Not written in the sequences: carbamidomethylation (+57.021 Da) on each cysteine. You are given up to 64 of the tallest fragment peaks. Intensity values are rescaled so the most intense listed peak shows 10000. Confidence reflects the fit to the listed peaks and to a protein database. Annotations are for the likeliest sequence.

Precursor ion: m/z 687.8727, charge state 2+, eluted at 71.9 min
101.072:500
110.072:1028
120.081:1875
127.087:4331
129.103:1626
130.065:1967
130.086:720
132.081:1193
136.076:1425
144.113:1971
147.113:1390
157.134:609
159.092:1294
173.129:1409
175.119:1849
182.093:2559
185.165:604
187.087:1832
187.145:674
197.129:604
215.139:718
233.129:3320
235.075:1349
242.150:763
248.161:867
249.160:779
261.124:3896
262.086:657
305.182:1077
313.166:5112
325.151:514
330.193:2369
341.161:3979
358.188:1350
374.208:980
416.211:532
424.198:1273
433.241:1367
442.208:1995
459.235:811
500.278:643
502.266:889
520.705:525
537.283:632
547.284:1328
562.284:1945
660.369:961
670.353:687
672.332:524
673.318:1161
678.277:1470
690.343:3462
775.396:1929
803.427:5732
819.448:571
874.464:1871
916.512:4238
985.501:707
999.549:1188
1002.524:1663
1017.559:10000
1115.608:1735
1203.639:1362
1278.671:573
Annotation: imm Q at 101.072 | y1-H2O at 129.103 | y1-NH3 at 130.086 | a1 at 144.113 | y1 at 147.113 | imm W at 159.092 | int(TL-CO) at 187.145 | int(TL-H2O) at 197.129 | int(TL) at 215.139 | int(LQ) at 242.150 | y2 at 248.161 | y3 at 305.182 | a2 at 330.193 | b2-NH3 at 341.161 | b2 at 358.188 | y4-NH3 at 416.211 | y4 at 433.241 | b3-NH3 at 442.208 | b3 at 459.235 | y9-H2O++ at 500.278 | y5 at 562.284 | y6-H2O at 672.332 | y6-NH3 at 673.318 | y6 at 690.343 | y7 at 803.427 | y8 at 916.512 | y9-H2O at 999.549 | y9 at 1017.559 | y10 at 1203.639
Peptide: [+43.0058]-KWTLLQEQGTK
Confidence: probable
Runners-up: K[+43.0058]WTLLQEQGTK [outside chance]
The doubt is over which residue is modified.
PTMs: carbamylation on the N-terminus | Formula: C61H99N17O19 | Mass error: +0.4 ppm | Explained intensity: 50% | Neutral mass: 1373.731 Da | Residues the ladder does not order: none

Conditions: The sample originates from Homo sapiens. Experimental condition: material: saliva; clinical group: healthy; fraction: 2. Peptide fragmentation: HCD.